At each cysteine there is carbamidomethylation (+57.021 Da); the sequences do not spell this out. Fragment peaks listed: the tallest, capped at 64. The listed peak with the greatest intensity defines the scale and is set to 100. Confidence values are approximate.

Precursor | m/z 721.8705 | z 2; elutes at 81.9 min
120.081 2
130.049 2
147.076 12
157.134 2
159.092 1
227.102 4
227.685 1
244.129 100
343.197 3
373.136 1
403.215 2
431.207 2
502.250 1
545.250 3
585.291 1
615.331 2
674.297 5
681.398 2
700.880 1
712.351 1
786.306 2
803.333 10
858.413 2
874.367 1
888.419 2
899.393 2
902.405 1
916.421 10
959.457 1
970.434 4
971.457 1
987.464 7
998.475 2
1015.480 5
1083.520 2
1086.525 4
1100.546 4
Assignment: ALPFWNEEIVPQ
Probability: 0.99
Modified residues: none | Elemental formula: C69H99N15O19 | Calculated mass: 1441.7242 Da | Precursor mass error: +1.6 ppm | Intensity explained: 82% | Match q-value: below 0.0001 | Termini: one end was not made by the enzyme
Fragment annotation: F immonium at 120.081; y1-NH3 at 130.049; y1 at 147.076; a2 at 157.134; W immonium at 159.092; y2-NH3 at 227.102; y2 at 244.129; y3 at 343.197; int. NEE at 373.136; int. PFW at 431.207; int. PFWN at 545.250; b5 at 615.331; int. PFWNE at 674.297; b6-NH3 at 712.351; int. PFWNEE at 803.333; b7 at 858.413; a8 at 959.457; b8-NH3 at 970.434; b8 at 987.464; b9-NH3 at 1083.520; b9 at 1100.546

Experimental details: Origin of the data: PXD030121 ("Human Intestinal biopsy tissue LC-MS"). Organism: Homo sapiens. Experimental condition: material: colon biopsy tissue; clinical group: severe ulcerative colitis; treatment: none (no infliximab history). Protein cleavage by trypsin. Peptides were fragmented with HCD and the spectra were recorded on Orbitrap Exploris 480.